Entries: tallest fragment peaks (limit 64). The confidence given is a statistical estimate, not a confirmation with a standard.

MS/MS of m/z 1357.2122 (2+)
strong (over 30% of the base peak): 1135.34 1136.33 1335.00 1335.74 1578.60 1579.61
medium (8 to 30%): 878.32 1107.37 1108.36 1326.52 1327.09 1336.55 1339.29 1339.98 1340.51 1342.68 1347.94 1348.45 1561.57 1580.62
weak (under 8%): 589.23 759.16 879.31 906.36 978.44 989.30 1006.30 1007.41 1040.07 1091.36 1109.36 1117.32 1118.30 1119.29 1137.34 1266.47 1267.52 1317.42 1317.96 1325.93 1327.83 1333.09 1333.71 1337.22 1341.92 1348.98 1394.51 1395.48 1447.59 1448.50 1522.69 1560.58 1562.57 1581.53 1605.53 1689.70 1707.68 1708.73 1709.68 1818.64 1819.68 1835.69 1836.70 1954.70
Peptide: YLTWASRQEPSQGTTTFAVTSILR
Match confidence: very likely, 90%
PTMs: none
Matched intensity: 54%
Cleavages seen: 11 of 23
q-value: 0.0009
Organism: Homo sapiens
Peak labels: 1578.60 is y15 | 1135.34 is b9 | 1579.61 is y15 isotope | 1136.33 is b9 isotope | 1347.94 is precursor-H2O 2+ | 1108.36 is y10 | 1561.57 is y15-NH3 | 1107.37 is a9 | 878.32 is b7 | 1708.73 is y16 isotope | 1707.68 is y16 | 1835.69 is y17 | 1266.47 is y12 | 1118.30 is b9-NH3 | 1836.70 is y17 isotope | 1007.41 is y9 | 1560.58 is y15-H2O | 1447.59 is b12 | 1006.30 is b8 | 1562.57 is y15-NH3 isotope | 1040.07 is y19 2+ | 1267.52 is y12 isotope | 1818.64 is y17-NH3 | 879.31 is b7 isotope | 1819.68 is y17-NH3 isotope | 1448.50 is b12 isotope | 989.30 is b8-NH3 | 1394.51 is y13 | 1109.36 is y10 isotope | 906.36 is y8 | 1117.32 is b9-H2O | 589.23 is y5 | 759.16 is y7 | 1605.53 is b14 | 1954.70 is b17 | 1395.48 is y13 isotope | 1119.29 is b9-NH3 isotope | 1091.36 is y10-NH3

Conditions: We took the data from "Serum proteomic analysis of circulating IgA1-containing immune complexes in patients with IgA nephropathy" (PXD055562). The analysed material came from Homo sapiens. Peptides were produced with trypsin as the protease. Which instrument? LTQ Orbitrap Velos. MS2 resolution: low (0.5 m/z tolerance).